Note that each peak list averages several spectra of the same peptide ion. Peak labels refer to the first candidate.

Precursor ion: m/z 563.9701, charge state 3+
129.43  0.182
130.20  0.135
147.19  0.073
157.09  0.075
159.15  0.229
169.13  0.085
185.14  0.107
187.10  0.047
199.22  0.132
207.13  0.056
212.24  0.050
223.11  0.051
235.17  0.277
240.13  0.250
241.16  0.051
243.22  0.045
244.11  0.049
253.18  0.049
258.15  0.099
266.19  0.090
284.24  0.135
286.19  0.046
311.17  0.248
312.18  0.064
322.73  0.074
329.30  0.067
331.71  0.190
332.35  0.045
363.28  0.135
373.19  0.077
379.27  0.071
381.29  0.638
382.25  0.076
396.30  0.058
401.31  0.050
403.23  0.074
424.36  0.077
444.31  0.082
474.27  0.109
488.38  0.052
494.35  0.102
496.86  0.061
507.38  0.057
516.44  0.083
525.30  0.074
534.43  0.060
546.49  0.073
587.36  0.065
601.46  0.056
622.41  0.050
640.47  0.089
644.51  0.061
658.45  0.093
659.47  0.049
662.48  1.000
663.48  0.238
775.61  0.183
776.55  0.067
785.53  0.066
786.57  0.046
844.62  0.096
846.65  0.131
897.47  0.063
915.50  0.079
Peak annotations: y1 = 147.19; imm W = 159.15; b2-H2O = 240.13; b2 = 258.15; y2-H2O = 266.19; y2 = 284.24; b3-H2O = 311.17; b3 = 329.30; y6^2+ = 331.71; y3-H2O = 363.28; y3 = 381.29; y3 isotope = 382.25; y4 = 494.35; b5-H2O = 525.30; y6-H2O = 644.51; b6 = 658.45; b6 isotope = 659.47; y6 = 662.48; y6 isotope = 663.48; y7 = 775.61; y7 isotope = 776.55; y8 = 846.65; b8-H2O = 897.47; b8 = 915.50
Likeliest peptide: EQALTDWALPALPHK
Reliability: 99%
Monoisotopic mass: 1688.8886 Da
Intensity explained: 59%
Bond coverage: 10 of 14
Residues whose order the peaks leave open: E1-Q2, L4-D6, P10-A11

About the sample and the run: The sample derives from Zea mays. The spectra were recorded with HCD fragmentation. The fragment scans are low resolution (about ±0.5 m/z).